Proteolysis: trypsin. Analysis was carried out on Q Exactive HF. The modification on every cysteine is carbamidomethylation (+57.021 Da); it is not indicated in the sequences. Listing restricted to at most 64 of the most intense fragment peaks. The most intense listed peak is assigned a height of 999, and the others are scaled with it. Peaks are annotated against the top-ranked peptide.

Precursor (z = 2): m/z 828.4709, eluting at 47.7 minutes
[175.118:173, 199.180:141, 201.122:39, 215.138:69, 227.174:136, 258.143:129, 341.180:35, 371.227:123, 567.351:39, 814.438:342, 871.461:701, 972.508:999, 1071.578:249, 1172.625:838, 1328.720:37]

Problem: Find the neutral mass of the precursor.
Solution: 1654.927 Da [(m/z − 1.00728) × 2].

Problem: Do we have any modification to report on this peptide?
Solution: No, nothing to report.

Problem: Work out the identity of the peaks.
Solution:
175.12,y1
814.44,y8
871.46,y9
972.51,y10
1071.58,y11
1172.63,y12
1328.72,y14
227.17,b2
567.35,b6-H2O
199.18,a2
201.12,internal-VT
215.14,internal-LT
258.14,internal-TGV
371.23,internal-LTGV

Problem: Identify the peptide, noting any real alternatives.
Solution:
#1 LLTGVTVTGPVTSPTGR | 99%